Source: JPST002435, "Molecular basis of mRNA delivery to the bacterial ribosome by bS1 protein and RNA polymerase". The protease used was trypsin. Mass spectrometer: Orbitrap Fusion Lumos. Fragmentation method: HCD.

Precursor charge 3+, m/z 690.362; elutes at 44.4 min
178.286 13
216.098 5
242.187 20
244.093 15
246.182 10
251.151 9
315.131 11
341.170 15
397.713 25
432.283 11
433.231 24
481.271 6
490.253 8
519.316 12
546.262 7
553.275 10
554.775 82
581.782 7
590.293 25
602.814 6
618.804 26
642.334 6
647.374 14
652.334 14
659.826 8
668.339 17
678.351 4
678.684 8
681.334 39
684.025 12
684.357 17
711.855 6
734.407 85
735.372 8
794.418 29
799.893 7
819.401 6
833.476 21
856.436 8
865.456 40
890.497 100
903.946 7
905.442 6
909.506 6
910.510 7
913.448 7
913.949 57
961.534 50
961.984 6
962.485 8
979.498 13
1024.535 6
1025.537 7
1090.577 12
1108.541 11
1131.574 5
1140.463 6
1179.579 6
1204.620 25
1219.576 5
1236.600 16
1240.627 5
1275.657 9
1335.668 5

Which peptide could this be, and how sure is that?
  HLSSQQLANEAGVSQSSVVK 0.99

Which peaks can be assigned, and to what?
246.182 = y2; 432.283 = y4; 519.316 = y5; 647.374 = y6; 734.407 = y7; 833.476 = y8; 890.497 = y9; 961.534 = y10; 481.271 = y10^2; 1090.577 = y11; 1204.620 = y12; 602.814 = y12^2; 1275.657 = y13; 251.151 = b2; 553.275 = b5; 681.334 = b6; 341.170 = b6^2; 794.418 = b7; 397.713 = b7^2; 865.456 = b8; 433.231 = b8^2; 979.498 = b9; 490.253 = b9^2; 1108.541 = b10; 554.775 = b10^2; 1179.579 = b11; 590.293 = b11^2; 1236.600 = b12; 618.804 = b12^2; 1335.668 = b13; 668.339 = b13^2; 711.855 = b14^2; 819.401 = b16^2; 961.984 = b19^2; 546.262 = b10-NH3^2; 581.782 = b11-NH3^2; 1219.576 = b12-NH3; 659.826 = b13-NH3^2; 903.946 = b18-NH3^2; 684.357 = precursor-H2O^3; 216.098 = internal SQ; 244.093 = internal NE; 315.131 = internal ANE; 962.485 = b19^2+i

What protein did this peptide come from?
Uncharacterized HTH-type transcriptional regulator YfhH (yfhH, P37767), residues 34 to 53.

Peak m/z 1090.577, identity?
m/z 1090.577 = y11; the last 11 residues (EAGVSQSSVVK), charge 1+.